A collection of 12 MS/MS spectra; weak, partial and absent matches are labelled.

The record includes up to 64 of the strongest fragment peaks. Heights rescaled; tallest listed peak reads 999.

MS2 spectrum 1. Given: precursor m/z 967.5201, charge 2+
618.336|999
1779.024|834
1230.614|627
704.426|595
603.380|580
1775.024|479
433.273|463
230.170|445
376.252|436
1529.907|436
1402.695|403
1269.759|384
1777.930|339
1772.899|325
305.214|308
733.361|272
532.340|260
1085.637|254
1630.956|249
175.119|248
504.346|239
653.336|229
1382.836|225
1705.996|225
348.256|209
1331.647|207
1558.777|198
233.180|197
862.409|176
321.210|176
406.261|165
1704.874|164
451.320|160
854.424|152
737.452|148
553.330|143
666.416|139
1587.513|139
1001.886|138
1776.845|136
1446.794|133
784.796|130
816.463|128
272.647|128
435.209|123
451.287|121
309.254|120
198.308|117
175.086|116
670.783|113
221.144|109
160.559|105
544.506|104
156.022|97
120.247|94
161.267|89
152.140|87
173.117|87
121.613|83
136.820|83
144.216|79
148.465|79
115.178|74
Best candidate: (+304.21)-AGVATPGLTEDQLW(+15.99)R [0.70]; else anything else [0.30]
Neutral mass: 1933.026 Da
Assigned peaks: 175.119 [y1], 618.336 [y4], 733.361 [y5], 862.409 [y6], 1230.614 [y10], 1331.647 [y11], 1402.695 [y12], 1558.777 [y14], 376.252 [b1], 433.273 [b2], 532.340 [b3], 603.380 [b4], 704.426 [b5], 348.256 [a1], 504.346 [a3], 305.214 [intact tag]

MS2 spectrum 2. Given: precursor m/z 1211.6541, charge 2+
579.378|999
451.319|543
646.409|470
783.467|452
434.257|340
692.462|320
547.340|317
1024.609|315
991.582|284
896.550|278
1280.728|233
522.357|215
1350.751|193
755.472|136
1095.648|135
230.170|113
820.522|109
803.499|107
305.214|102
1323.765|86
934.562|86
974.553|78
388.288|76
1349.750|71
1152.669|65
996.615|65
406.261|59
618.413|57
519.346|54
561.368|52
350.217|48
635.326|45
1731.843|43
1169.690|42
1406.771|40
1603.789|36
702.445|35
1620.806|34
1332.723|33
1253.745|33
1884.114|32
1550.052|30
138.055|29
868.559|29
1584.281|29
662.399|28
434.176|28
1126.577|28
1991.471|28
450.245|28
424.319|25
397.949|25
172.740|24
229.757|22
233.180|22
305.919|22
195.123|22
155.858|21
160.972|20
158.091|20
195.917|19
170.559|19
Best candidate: [+304.2071]-EIVHIQAGQC[+45.9877]GNQIGAK[+304.2071] via the M+2 peak [0.45]; else [+304.2071]-EIVHLQAGQC[+45.9877]GNQIGAK[+304.2071] via the M+2 peak [0.45]
I/L variants: identical fragment masses.
Neutral mass: 2421.294 Da (M+2 peak)
Assigned peaks (top candidate): 451.319 [y1], 522.357 [y2], 579.378 [y3], 692.462 [y4], 820.522 [y5], 934.562 [y6], 991.582 [y7], 434.257 [b1], 547.340 [b2], 646.409 [b3], 783.467 [b4], 896.550 [b5], 1024.609 [b6], 1095.648 [b7], 1152.669 [b8], 1280.728 [b9], 561.368 [y3-H2O], 803.499 [y5-NH3], 974.553 [y7-NH3], 1620.806 [y13-NH3], 406.261 [a1], 519.346 [a2], 618.413 [a3], 755.472 [a4], 868.559 [a5], 996.615 [a6], 350.217 [internal IVH], 450.245 [internal HIQA], 305.214 [intact tag]

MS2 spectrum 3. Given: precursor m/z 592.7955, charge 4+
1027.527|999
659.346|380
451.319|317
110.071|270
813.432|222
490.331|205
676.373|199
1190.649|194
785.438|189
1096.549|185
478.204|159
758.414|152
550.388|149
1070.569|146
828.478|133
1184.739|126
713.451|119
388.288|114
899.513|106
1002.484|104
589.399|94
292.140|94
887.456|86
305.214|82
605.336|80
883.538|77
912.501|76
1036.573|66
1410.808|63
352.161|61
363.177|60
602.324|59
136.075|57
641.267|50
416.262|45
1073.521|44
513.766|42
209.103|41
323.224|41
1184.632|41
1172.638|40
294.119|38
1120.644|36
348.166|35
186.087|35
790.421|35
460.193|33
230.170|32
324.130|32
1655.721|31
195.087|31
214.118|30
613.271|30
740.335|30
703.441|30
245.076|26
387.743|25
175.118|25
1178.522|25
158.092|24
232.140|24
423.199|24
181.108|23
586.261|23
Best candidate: [+304.2071]-HYAHTDC[+45.9877]PGHADYVK[+304.2071] [0.90]
Species: Mus musculus
Neutral mass: 2367.153 Da
Assigned peaks: 451.319 [y1], 550.388 [y2], 713.451 [y3], 828.478 [y4], 899.513 [y5], 1036.573 [y6], 1190.649 [y8], 605.336 [b2], 676.373 [b3], 813.432 [b4], 1172.638 [y8-H2O], 785.438 [a4], 292.140 [internal PGH], 324.130 [internal HAD], 363.177 [internal PGHA], 478.204 [internal PGHAD], 641.267 [internal PGHADY], 110.071 [immonium H], 136.075 [immonium Y], 305.214 [intact tag]

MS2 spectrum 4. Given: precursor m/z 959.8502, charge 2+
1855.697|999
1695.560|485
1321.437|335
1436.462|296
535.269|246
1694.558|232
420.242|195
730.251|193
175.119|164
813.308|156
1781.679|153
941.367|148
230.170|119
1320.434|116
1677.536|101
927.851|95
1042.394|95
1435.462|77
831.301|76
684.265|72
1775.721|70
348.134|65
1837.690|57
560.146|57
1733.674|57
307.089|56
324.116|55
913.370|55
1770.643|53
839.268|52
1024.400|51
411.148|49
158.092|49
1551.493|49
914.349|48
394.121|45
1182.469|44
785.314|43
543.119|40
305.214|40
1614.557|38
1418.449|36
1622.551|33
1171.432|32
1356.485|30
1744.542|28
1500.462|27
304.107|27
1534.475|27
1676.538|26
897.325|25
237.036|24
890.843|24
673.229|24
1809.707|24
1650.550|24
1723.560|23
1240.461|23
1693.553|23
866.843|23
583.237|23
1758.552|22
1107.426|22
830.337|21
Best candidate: [+304.2071]-DDC[+45.9877]EQM[+15.9949]TGLC[+45.9877]SC[+45.9877]R [0.90]
Species: Mus musculus
Neutral mass: 1917.686 Da
Assigned peaks: 175.119 [y1], 324.116 [y2], 411.148 [y3], 560.146 [y4], 673.229 [y5], 730.251 [y6], 831.301 [y7], 420.242 [b1], 535.269 [b2], 684.265 [b3], 813.308 [b4], 941.367 [b5], 158.092 [y1-NH3], 307.089 [y2-NH3], 394.121 [y3-NH3], 543.119 [y4-NH3], 1042.394 [y9-CH4SO], 1320.434 [y11-CH4SO], 1435.462 [y12-CH4SO], 1024.400 [b6-CH4SO], 1171.432 [b7-H2O], 1182.469 [b8-CH4SO], 785.314 [a4], 913.370 [a5], 927.851 [precursor-CH4SO^2], 305.214 [intact tag]

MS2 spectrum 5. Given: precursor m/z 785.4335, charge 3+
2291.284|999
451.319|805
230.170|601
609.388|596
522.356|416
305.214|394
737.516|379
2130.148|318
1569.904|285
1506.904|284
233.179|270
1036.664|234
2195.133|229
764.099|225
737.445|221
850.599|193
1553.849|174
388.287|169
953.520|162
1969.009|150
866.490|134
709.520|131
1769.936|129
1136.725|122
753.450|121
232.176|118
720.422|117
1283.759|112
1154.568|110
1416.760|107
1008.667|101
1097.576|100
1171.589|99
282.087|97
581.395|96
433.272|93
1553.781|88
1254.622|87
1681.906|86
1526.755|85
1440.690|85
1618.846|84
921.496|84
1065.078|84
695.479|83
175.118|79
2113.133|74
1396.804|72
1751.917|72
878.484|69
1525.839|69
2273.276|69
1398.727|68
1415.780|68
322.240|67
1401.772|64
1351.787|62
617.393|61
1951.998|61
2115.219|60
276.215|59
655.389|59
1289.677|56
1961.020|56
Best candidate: (+304.21)-K(+304.21)LGEM(+15.99)W(+31.99)SEQSAK(+304.21) [0.90]
Elemental formula: C84[13C]21H171N19[15N]6O32S
Species: Mus musculus
Neutral mass: 2353.279 Da
Assigned peaks: 451.319 [y1], 522.356 [y2], 609.388 [y3], 737.445 [y4], 866.490 [y5], 953.520 [y6], 1171.589 [y7], 737.516 [b1], 850.599 [b2], 1036.664 [b4], 1401.772 [b6], 720.422 [y4-NH3], 1154.568 [y7-NH3], 1254.622 [y8-CH4SO], 1440.690 [y10-CH4SO], 1553.781 [y11-CH4SO], 1553.849 [b8-CH4SO], 1681.906 [b9-CH4SO], 709.520 [a1], 1008.667 [a4], 764.099 [precursor-CH4SO^3], 305.214 [intact tag]

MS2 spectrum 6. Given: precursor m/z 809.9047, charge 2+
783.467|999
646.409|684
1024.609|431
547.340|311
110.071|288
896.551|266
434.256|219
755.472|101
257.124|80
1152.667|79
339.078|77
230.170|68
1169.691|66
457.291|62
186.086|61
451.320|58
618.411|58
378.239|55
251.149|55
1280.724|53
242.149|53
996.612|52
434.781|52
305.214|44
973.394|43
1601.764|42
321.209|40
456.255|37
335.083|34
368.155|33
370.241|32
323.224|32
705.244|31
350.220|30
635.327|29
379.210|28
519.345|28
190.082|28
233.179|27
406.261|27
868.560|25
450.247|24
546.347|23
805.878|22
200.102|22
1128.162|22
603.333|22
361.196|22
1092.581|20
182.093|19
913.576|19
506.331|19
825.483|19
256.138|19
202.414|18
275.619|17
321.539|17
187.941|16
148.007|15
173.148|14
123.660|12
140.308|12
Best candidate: [+304.2071]-EIVHIQAGQC[+45.9877]GN [0.45]; else [+304.2071]-EIVHLQAGQC[+45.9877]GN [0.45]
I/L variants: identical fragment masses.
Neutral mass: 1617.795 Da
Assigned peaks (top candidate): 190.082 [y2], 339.078 [y3], 973.394 [y9], 434.256 [b1], 547.340 [b2], 646.409 [b3], 783.467 [b4], 896.551 [b5], 1024.609 [b6], 1152.667 [b8], 1280.724 [b9], 406.261 [a1], 519.345 [a2], 618.411 [a3], 755.472 [a4], 868.560 [a5], 996.612 [a6], 186.086 [internal GQ], 200.102 [internal QA], 242.149 [internal IQ], 251.149 [internal HI], 257.124 [internal QAG], 335.083 [internal GQC[+45.9877]], 350.220 [internal IVH], 379.210 [internal HIQ], 450.247 [internal HIQA], 110.071 [immonium H], 305.214 [intact tag]

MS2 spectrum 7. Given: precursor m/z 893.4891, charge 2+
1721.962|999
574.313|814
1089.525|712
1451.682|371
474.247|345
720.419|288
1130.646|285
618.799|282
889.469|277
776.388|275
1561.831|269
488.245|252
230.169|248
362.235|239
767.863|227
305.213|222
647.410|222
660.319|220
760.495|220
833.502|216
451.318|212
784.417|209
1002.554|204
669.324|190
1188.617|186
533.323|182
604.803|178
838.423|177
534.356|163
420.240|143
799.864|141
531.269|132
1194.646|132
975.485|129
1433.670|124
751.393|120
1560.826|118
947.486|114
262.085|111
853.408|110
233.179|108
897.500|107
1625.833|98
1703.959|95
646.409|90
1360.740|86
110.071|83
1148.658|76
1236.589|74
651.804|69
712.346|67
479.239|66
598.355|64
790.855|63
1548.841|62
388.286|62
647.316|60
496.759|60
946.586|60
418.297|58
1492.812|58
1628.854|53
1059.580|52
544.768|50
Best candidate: (+304.21)-GPDW(+15.99)ILGEM(+15.99)K(+304.21) [0.75]; else anything else [0.25]
Neutral mass: 1784.964 Da
Assigned peaks: 451.318 [y1], 598.355 [y2], 784.417 [y4], 897.500 [y5], 362.235 [b1], 574.313 [b3], 776.388 [b4], 889.469 [b5], 1002.554 [b6], 1059.580 [b7], 1188.617 [b8], 534.356 [y2-CH4SO], 720.419 [y4-CH4SO], 833.502 [y5-CH4SO], 946.586 [y6-CH4SO], 1148.658 [y7-CH4SO], 1194.646 [y7-H2O], 1360.740 [y9-CH4SO], 305.213 [intact tag]

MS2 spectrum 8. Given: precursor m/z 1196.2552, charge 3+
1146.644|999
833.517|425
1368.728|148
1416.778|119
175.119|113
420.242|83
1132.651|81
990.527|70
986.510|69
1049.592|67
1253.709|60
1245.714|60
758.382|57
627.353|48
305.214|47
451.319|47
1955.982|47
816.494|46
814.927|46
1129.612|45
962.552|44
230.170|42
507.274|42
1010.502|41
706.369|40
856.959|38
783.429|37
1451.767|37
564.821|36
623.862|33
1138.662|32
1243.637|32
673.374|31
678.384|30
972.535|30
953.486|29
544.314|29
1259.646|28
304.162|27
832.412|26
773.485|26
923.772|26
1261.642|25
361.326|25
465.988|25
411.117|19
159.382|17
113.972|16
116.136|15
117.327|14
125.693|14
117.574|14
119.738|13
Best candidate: [+304.2071]-DSAQK[+304.2071]DDM[+15.9949]IFEDC[+45.9877]GNVPSEPK[+304.2071]ER via the M+2 peak [0.90]
Species: Mus musculus
Neutral mass: 3585.744 Da (M+2 peak)
Assigned peaks: 175.119 [y1], 304.162 [y2], 833.517 [y4], 962.552 [y5], 1049.592 [y6], 1146.644 [y7], 1245.714 [y8], 1416.778 [y10], 420.242 [b1], 507.274 [b2], 706.369 [b4], 1138.662 [b5], 1253.709 [b6], 627.353 [b6^2], 1368.728 [b7], 758.382 [b8^2], 814.927 [b9^2], 1010.502 [b12^2], 816.494 [y4-NH3], 1129.612 [y7-NH3], 564.821 [y7-H2O^2], 1451.767 [b8-CH4SO], 1955.982 [b12-CH4SO], 972.535 [internal PSEPK[+304.2071]E], 305.214 [intact tag]

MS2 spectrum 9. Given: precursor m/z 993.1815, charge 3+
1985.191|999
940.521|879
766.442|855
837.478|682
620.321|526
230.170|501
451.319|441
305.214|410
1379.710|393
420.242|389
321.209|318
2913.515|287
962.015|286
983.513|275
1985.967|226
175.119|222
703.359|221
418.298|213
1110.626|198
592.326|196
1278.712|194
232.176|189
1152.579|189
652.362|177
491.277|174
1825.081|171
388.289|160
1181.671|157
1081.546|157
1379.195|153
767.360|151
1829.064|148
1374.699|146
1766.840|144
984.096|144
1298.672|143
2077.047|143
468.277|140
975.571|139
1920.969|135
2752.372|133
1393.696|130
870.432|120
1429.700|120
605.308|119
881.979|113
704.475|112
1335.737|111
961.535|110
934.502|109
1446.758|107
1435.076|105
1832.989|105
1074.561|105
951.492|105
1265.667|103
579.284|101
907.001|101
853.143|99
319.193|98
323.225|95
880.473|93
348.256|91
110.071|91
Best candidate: (+304.21)-DAEM(+15.99)PATEK(+304.21)DLAEDAPW(+31.99)K(+304.21) [0.90]
Elemental formula: C111[13C]21H208N24[15N]6O44S
Species: Mus musculus
Neutral mass: 2976.523 Da
Assigned peaks: 451.319 [y1], 766.442 [y3], 837.478 [y4], 1081.546 [y6], 1152.579 [y7], 1265.667 [y8], 907.001 [y10^2], 420.242 [b1], 491.277 [b2], 620.321 [b3], 767.360 [b4], 652.362 [y2-NH3], 934.502 [y5-H2O], 703.359 [b4-CH4SO], 1832.989 [b12-CH4SO], 2077.047 [b14-CH4SO], 592.326 [a3], 305.214 [intact tag]

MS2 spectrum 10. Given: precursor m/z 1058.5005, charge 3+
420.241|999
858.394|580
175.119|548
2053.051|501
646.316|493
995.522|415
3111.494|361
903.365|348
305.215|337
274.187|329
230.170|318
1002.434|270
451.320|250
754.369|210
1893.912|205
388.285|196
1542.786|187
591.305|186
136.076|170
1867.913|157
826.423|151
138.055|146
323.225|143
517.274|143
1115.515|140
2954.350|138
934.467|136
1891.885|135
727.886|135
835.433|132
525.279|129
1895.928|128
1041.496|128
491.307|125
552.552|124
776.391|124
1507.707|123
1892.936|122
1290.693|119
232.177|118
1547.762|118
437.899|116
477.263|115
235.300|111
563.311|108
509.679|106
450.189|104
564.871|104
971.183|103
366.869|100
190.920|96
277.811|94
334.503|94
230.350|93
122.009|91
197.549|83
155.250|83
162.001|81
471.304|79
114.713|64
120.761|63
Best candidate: [+304.2071]-N[+0.9840]GNYC[+45.9877]VLQM[+15.9949]DQSYK[+304.2071]PDENEVR [0.90]
Species: Mus musculus
Neutral mass: 3172.480 Da
Assigned peaks: 175.119 [y1], 274.187 [y2], 517.274 [y4], 646.316 [y5], 858.394 [y7], 1290.693 [y8], 420.241 [b1], 477.263 [b2], 591.305 [b3], 754.369 [b4], 903.365 [b5], 1002.434 [b6], 1115.515 [b7], 826.423 [y11-NH3^2], 563.311 [a3], 136.076 [immonium Y], 305.215 [intact tag]

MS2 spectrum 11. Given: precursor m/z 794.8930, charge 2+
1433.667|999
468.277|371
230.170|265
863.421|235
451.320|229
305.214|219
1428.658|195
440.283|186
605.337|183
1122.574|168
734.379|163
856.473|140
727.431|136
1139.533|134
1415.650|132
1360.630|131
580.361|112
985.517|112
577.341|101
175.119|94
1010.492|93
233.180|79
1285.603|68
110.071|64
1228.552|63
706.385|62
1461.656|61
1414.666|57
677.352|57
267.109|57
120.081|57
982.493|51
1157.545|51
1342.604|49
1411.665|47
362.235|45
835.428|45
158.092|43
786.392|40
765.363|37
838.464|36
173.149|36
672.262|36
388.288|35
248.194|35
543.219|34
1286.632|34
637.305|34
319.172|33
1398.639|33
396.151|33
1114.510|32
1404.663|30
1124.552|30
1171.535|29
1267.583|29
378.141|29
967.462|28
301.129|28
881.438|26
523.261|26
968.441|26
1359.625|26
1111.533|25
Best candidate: (+304.21)-GGGGGSFGAGGGFGSR [0.90]
Elemental formula: C61[13C]7H102N20[15N]2O22
Species: Homo sapiens
Neutral mass: 1587.771 Da
Peptide ends: one end was not made by the enzyme
Assigned peaks: 175.119 [y1], 319.172 [y3], 523.261 [y5], 637.305 [y7], 765.363 [y9], 362.235 [b1], 677.352 [b6], 881.438 [b8], 1414.666 [b15], 158.092 [y1-NH3], 120.081 [immonium F], 305.214 [intact tag]

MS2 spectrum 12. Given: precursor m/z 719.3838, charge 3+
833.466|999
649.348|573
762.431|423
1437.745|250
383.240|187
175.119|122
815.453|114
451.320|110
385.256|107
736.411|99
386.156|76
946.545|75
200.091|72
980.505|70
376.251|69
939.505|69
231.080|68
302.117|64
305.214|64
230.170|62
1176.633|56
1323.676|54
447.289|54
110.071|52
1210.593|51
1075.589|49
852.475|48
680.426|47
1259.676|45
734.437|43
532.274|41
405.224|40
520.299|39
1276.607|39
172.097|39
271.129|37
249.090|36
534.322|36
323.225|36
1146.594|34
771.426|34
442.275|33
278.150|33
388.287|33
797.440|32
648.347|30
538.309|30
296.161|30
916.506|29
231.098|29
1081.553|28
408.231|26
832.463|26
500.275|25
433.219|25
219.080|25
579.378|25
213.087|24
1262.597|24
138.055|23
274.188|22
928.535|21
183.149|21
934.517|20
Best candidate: (+304.21)-AASDIAM(+15.99)TELPPTH(+15.99)PIR [0.65]; else (+304.21)-AASDIAM(+15.99)TELPPTHP(+15.99)IR [0.05]; else anything else [0.30]
The doubt is over which residue is modified.
Neutral mass: 2155.130 Da
Assigned peaks (top candidate): 175.119 [y1], 385.256 [y3], 538.309 [y4], 736.411 [y6], 946.545 [y8], 1075.589 [y9], 1176.633 [y10], 376.251 [b1], 447.289 [b2], 534.322 [b3], 649.348 [b4], 762.431 [b5], 833.466 [b6], 980.505 [b7], 1081.553 [b8], 1210.593 [b9], 1323.676 [b10], 520.299 [y4-H2O], 408.231 [y7-H2O^2], 928.535 [y8-H2O], 1259.676 [y11-CH4SO], 815.453 [b6-H2O], 916.506 [b7-CH4SO], 1146.594 [b9-CH4SO], 734.437 [a5], 213.087 [internal TE-H2O], 219.080 [internal AM(+15.99)], 231.080 [internal M(+15.99)T-H2O], 231.098 [internal TE], 249.090 [internal M(+15.99)T], 278.150 [internal PPT-H2O], 296.161 [internal PPT], 110.071 [immonium H], 305.214 [intact tag]

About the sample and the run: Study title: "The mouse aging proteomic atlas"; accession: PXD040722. The sample was prepared from Mus musculus. Proteins were cut into peptides with trypsin. The mass spectrometer used for acquisition was Orbitrap Fusion Lumos.